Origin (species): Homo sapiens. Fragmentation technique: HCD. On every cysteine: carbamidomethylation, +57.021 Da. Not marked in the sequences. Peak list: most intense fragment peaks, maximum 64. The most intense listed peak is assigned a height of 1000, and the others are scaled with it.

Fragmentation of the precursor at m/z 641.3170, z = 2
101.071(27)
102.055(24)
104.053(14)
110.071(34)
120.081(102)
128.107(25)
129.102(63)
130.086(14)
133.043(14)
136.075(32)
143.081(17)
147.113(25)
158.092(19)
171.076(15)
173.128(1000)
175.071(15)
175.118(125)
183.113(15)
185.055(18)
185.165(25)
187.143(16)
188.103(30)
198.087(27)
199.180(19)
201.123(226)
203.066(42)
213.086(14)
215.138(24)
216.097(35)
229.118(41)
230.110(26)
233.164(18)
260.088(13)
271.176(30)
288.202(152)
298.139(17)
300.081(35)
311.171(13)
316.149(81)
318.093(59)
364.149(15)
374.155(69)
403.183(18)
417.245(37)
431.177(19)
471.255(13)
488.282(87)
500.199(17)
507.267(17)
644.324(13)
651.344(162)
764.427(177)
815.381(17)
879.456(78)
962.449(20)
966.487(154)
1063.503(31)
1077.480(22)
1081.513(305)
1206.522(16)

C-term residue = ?
R (arginine).

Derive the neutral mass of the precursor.
Applying (m/z − 1.00728) × 2 yields 1280.619 Da.

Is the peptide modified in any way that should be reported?
No.

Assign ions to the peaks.
y1 +R = 175.118; y2 +L = 288.202; y3 +E = 417.245; y4 +A = 488.282; y5 +Y = 651.344; y6 +L = 764.427; y7 +D = 879.456; y8 +S = 966.487; y9 +D = 1081.513; b2 +SL = 201.123; b3 +D = 316.149; b4 +S = 403.183; y1-NH3 = 158.092; y2-NH3 = 271.176; y4-NH3 = 471.255; y9-H2O = 1063.503; b2-H2O = 183.113; b3-H2O = 298.139; b5-H2O = 500.199; a2 = 173.128; internal-DS-CO = 175.071; internal-DS-H2O = 185.055; internal-DS = 203.066; internal-LD = 229.118; internal-DSD-H2O = 300.081; internal-DSD = 318.093; internal-YAE = 364.149; internal-LDSD = 431.177; imm E = 102.055; imm Y = 136.075

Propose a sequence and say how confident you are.
SLDSDLYAELR
Match confidence: 0.99

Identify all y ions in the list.
y1, y2, y3, y4, y5, y6, y7, y8 and y9.